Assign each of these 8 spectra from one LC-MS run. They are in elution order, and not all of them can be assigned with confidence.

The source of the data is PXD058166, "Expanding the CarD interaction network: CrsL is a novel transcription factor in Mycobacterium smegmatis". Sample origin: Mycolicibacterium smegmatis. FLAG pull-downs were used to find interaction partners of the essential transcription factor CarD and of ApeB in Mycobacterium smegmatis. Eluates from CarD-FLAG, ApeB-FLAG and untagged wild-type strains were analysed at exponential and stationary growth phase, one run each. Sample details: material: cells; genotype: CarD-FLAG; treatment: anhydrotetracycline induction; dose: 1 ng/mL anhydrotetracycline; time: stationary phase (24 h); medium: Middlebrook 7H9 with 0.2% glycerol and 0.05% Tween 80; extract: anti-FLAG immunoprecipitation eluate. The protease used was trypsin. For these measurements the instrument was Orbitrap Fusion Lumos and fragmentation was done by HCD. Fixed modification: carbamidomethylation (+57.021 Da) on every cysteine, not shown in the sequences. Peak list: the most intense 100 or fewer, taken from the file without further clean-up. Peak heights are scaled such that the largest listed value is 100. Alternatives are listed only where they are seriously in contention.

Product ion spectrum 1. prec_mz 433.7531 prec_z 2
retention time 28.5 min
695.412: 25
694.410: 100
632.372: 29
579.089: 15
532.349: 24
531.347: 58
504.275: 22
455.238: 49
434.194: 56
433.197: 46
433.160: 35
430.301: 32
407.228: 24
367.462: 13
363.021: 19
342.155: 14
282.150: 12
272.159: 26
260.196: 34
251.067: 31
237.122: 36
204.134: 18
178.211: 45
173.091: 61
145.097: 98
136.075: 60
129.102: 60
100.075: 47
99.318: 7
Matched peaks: y2 = 260.20, y4 = 430.30, y5 = 531.35, y6 = 694.41, b2 = 173.09, y1-H2O = 129.10, a2 = 145.10, TGL internal = 272.16, Y immonium = 136.08, y5 M+1 = 532.35, y6 M+1 = 695.41
First choice: ATYTGLLK
Assignment confidence: very strong, 98%
Other possibilities: none
Modified residues: none
Molecular formula: C40H67N9O12
Mass error: +0.8 ppm
Explained intensity: 53%
Observed mass: 865.492 Da

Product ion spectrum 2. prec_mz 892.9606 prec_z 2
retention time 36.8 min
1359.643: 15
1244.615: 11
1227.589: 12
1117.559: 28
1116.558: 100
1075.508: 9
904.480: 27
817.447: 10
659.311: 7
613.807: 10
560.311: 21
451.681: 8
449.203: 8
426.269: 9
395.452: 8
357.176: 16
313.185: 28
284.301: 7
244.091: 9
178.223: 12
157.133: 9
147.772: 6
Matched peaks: y5 = 560.31, y8 = 817.45, y9 = 904.48, y11 = 1116.56, y12 = 1244.62, y13 = 1359.64, b4 = 313.19, b5 = 426.27, y12-NH3 = 1227.59, y12-H2O^2 = 613.81, a2 = 157.13, DQ internal = 244.09, LDQ internal = 357.18, y11 M+1 = 1117.56
First choice: AIAGLDQPDSGTVTINGR
Assignment confidence: strong, 90%
Other possibilities: none
Modified residues: none
Molecular formula: C74H125N23O28
Mass error: +0.1 ppm
Explained intensity: 82%
Observed mass: 1783.907 Da

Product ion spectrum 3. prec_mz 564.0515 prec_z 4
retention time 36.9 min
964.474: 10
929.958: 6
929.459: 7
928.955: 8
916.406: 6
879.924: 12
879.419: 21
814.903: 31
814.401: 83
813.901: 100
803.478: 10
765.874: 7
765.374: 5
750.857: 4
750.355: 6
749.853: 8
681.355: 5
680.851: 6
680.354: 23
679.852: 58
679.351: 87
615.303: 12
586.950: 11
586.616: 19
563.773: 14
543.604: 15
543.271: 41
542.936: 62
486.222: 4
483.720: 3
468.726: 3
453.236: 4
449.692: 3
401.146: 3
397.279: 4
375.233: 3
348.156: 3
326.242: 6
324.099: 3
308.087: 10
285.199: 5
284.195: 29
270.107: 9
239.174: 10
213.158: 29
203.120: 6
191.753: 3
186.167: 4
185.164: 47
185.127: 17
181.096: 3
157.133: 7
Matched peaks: y12^2 = 679.35, y12^3 = 453.24, y14^2 = 765.37, y15^2 = 813.90, y15^3 = 542.94, y16^2 = 879.42, y16^3 = 586.62, y17^2 = 928.96, y18^2 = 964.47, b2 = 213.16, b3 = 326.24, b4 = 397.28, a2 = 185.16, LA-CO internal = 157.13, LA internal = 185.13, PGD internal = 270.11, VLA internal = 284.20, MPGD internal = 401.15, a2 M+1 = 186.17, VLA internal M+1 = 285.20, y15^3 M+1 = 543.27, y15^3 M+2 = 543.60, y16^3 M+1 = 586.95, y12^2 M+1 = 679.85, y12^2 M+2 = 680.35, y12^2 M+3 = 680.85, y14^2 M+1 = 765.87, y15^2 M+1 = 814.40, y15^2 M+2 = 814.90, y16^2 M+1 = 879.92, y17^2 M+1 = 929.46, y17^2 M+2 = 929.96
First choice: IVLAVMPGDPGRDAAVEQMRK
Assignment confidence: strong, 90%
Other possibilities: none
Modified residues: none
Molecular formula: C96H165N29O29S2
Mass error: -0.0 ppm
Explained intensity: 86%
Observed mass: 2252.177 Da

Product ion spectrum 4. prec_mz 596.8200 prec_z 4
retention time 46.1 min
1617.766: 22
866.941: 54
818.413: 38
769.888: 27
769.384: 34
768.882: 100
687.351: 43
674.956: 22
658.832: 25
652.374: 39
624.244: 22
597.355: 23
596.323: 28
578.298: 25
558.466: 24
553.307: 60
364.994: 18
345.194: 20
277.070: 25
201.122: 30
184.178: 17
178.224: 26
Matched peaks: y12^2 = 687.35, y13^2 = 768.88, y14^2 = 818.41, y15^2 = 866.94, y15^3 = 578.30, b5 = 553.31, b6 = 652.37, SI internal = 201.12, y13^2 M+1 = 769.38, y13^2 M+2 = 769.89
First choice: RLPADVPVYGLERVEGSIEER
Assignment confidence: strong, 90%
Other possibilities: none
Modified residues: none
Molecular formula: C104H170N30O34
Mass error: +0.6 ppm
Explained intensity: 62%
Observed mass: 2383.251 Da

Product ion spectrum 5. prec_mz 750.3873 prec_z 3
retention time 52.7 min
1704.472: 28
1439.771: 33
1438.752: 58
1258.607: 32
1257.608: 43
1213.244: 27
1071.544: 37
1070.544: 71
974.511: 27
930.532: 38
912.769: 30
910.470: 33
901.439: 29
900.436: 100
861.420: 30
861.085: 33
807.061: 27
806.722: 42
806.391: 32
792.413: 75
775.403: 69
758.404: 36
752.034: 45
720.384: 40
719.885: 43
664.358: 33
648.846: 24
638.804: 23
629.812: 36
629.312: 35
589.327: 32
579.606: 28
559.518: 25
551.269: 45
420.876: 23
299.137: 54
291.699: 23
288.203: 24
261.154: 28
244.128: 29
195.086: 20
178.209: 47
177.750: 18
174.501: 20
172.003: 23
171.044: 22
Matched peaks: y2 = 261.15, y6 = 589.33, y7 = 775.40, y12 = 1257.61, y12^2 = 629.31, b2 = 195.09, b5 = 551.27, b6 = 664.36, b7 = 792.41, y2-NH3 = 244.13, b9-H2O = 974.51, y12^2 M+1 = 629.81, y12 M+1 = 1258.61
First choice: GHVWALQLSPDGNVWGATVNK
Assignment confidence: strong, 90%
Other possibilities: none
Modified residues: none
Molecular formula: C102H153N29O29
Mass error: +0.5 ppm
Explained intensity: 30%
Observed mass: 2248.140 Da

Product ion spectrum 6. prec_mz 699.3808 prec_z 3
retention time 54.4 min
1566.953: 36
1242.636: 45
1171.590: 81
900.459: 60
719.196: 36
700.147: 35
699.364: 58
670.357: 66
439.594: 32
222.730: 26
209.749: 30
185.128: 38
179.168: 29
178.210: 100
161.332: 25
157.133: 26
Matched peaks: y10 = 1171.59, y11 = 1242.64, b2 = 185.13, a2 = 157.13
First choice: LALAATAELAGTADELKFYK
Assignment confidence: weak, 60%
Other possibilities: something else - weak, 40%
Observed mass: 2095.121 Da

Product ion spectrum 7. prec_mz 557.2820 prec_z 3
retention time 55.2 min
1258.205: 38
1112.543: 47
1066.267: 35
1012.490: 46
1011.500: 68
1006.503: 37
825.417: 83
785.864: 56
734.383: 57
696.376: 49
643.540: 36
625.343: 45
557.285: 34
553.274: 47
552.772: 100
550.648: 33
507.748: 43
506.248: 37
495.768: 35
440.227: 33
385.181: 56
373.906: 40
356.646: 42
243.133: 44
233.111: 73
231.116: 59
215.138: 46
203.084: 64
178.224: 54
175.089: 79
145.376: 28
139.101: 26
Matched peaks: y5 = 625.34, y6 = 696.38, y7 = 825.42, y8 = 1011.50, y8^2 = 506.25, y9 = 1112.54, y12^2 = 734.38, b2 = 203.08, a2 = 175.09, p^3 = 557.29
First choice: MALELTWEALEHAR
Assignment confidence: strong, 90%
Other possibilities: none
Modified residues: none
Molecular formula: C74H116N20O22S
Mass error: -3.1 ppm
Explained intensity: 36%
Observed mass: 1668.824 Da

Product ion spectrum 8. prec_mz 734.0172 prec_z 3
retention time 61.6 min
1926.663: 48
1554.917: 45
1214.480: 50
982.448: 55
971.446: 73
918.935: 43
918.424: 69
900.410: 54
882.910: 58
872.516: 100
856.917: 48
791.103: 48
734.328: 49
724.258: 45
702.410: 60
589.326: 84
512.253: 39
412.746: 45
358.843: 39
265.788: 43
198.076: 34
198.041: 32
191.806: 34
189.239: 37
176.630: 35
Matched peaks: y4 = 512.25, y8 = 900.41, y9 = 971.45, y16^2 = 856.92
First choice: DDGTVTLLADEVASSVDEHAR
Assignment confidence: weak, 60%
Other possibilities: something else - weak, 40%
Observed mass: 2199.030 Da